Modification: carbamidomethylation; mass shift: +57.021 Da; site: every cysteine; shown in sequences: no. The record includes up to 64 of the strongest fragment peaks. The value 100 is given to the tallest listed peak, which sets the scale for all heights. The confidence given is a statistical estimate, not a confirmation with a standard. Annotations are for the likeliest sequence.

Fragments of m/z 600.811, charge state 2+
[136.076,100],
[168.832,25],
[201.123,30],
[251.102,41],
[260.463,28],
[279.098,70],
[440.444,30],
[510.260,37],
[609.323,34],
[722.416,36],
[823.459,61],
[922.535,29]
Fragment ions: y4+ 510.260 | y5+ +V 609.323 | y6+ +L 722.416 | y7+ +T 823.459 | y8+ +V 922.535 | b2+ +YD 279.098 | a2+ 251.102 | internal-VT 201.123 | immonium Y 136.076
Best candidate: YDVTLVSFEK
P(correct): 99%
Molecular formula: C56H85N11O18
Monoisotopic mass: 1199.6074 Da
Explained intensity: 84%
Bond coverage: 5 of 9
Protein's organism: Hypsibius exemplaris
Neutral mass: 1199.607 Da
Order not shown by the fragments: Y1-D2, S7-K10

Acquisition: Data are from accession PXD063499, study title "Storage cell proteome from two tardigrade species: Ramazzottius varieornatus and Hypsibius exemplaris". Species listed for the study: Ramazzottius varieornatus and Hypsibius exemplaris. Experimental condition: material: storage cells; treatment: starved 48 h. Digestion: trypsin. Instrument = Orbitrap Exploris 480; fragmentation = HCD.